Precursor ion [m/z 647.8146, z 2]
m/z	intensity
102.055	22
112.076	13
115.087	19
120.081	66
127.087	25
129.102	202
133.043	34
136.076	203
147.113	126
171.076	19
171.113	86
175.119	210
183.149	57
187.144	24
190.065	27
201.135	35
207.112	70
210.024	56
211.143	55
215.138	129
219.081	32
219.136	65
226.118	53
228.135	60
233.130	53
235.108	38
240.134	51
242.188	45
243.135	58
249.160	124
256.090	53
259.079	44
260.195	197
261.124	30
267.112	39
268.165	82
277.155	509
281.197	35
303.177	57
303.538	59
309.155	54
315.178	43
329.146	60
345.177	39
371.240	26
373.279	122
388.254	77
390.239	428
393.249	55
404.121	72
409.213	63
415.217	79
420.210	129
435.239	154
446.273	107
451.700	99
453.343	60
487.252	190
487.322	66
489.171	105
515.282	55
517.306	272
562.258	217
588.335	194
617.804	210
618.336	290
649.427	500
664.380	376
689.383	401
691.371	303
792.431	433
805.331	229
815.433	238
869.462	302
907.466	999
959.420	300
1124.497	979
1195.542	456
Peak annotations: y(1) +R 175.119, y(4) +ASI 446.273, y(5) +A 517.306, y(6) +F 664.380, y(7) +Q 792.431, y(8) +D 907.466, y(10) +GC(cam) 1124.497, y(11) +A 1195.542, b(2) +VA 171.113, b(3) +G 228.135, int. C(cam)DQ 404.121, imm F 120.081, imm C(cam) 133.043
Best match: VAGC(cam)DQFAASIR, 0.99
Modifications: carbamidomethylation on C4
Intensity explained: 35%
Protein: BP28 C-terminal domain-containing protein (CHLRE_12g548000v5, A0A2K3D6D3)
Position in protein: 2104-2115
Taxon: Chlamydomonas reinhardtii

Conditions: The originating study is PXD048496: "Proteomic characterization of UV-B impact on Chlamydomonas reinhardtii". The biological source of the sample is Chlamydomonas reinhardtii. Sample conditions: material: cells, membrane-enriched pellet; treatment: control (UV-B blocked); time: 16 h; medium: High Salt Medium. The protein sample was treated with trypsin for digestion. The instrument used was Q Exactive HF.